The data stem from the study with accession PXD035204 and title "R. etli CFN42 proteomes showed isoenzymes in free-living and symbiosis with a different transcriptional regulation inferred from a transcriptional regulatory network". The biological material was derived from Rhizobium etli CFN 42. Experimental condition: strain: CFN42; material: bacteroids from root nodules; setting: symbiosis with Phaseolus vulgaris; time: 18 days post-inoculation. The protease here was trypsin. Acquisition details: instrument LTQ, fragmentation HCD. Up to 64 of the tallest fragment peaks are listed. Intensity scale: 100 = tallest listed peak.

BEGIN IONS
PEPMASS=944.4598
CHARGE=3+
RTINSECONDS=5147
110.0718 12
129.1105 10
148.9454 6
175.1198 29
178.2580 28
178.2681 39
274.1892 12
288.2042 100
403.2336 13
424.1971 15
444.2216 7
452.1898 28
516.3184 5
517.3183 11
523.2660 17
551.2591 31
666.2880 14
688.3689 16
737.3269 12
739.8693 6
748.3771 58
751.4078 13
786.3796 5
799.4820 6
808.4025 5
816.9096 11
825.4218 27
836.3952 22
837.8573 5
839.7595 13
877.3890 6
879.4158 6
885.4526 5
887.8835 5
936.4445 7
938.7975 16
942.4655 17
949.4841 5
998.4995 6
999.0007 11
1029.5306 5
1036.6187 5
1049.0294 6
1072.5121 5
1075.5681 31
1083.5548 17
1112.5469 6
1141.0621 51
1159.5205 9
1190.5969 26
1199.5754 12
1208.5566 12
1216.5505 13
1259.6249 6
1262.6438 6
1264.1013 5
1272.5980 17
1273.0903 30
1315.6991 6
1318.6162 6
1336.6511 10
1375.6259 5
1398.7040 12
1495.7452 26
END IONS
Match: AGADHVDAVLYSHPHADHIHGIDDLR, probability 0.99
Mods: none; Formula: C123H183N39O39; Intensity explained: 72%; Protein: Probable metal-dependent hydrolase protein (RHE_CH02155, Q2K898); Order taken from the database: A1-H5, H15-A16, H18-I19, G21-D23
Assigned peaks: 110.0718 (H immonium), 175.1198 (y1), 288.2042 (y2), 403.2336 (y3), 424.1971 (a5), 452.1898 (b5), 523.2660 (a6), 551.2591 (b6), 666.2880 (b7), 688.3689 (y6), 737.3269 (b8), 739.8693 (y13-NH3²⁺), 748.3771 (y13²⁺), 808.4025 (y7-NH3), 816.9096 (y14²⁺), 825.4218 (y7), 836.3952 (b9), 938.7975 (prec-NH3³⁺), 949.4841 (b10), 998.4995 (y17²⁺), 999.0007 (y17²⁺ iso1), 1072.5121 (b20²⁺), 1075.5681 (y9), 1083.5548 (y19²⁺), 1112.5469 (b11), 1141.0621 (y20²⁺), 1190.5969 (y10), 1199.5754 (b12), 1272.5980 (b24²⁺), 1273.0903 (b24²⁺ iso1), 1318.6162 (b13-H2O), 1336.6511 (b13), 1398.7040 (y12), 1495.7452 (y13)